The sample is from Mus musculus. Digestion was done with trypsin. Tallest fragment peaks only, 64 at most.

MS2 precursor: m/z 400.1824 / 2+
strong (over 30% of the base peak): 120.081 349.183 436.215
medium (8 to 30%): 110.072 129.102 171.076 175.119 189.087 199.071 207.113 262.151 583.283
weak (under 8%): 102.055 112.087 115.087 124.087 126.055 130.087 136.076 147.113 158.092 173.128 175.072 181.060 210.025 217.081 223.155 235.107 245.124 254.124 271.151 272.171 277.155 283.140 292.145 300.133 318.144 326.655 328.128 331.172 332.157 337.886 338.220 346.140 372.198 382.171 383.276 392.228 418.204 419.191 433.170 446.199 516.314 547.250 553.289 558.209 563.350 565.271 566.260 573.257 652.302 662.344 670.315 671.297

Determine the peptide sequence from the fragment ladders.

Since the precursor at m/z 400.1824 has charge 2+, its neutral mass is 798.350 Da.

Reading the y ions from the C-terminus, with water plus a proton (19.018) as the start:
y1 175.119: +156.101 = R
y2 262.151: +87.032 = S
y3 349.183: +87.032 = S
y4 436.215: +87.032 = S
y5 583.283: +147.068 = F
y6 670.315: +87.032 = S
Remaining mass between the last y ion and MH+: 129.04 = E

Calculated mass 798.351 Da; matched peptide ESFSSSR.

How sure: 99%
Marked peaks: a1 (102.055), imm. R-NH3 (112.087), imm. F (120.081), y1-NH3 (158.092), internal-SS (175.072), y1 (175.119), a2 (189.087), b2-H2O (199.071), internal-SF-CO (207.113), b2 (217.081), internal-SF (235.107), y2-NH3 (245.124), y2 (262.151), y5-H2O 2+ (283.140), y5 2+ (292.145), y6-H2O 2+ (326.655), y3-H2O (331.172), y3-NH3 (332.157), b3-H2O (346.140), y3 (349.183), y4-H2O (418.204), y4-NH3 (419.191), b4-H2O (433.170), y4 (436.215), y5-H2O (565.271), y5-NH3 (566.260), y5 (583.283), y6-H2O (652.302), y6 (670.315)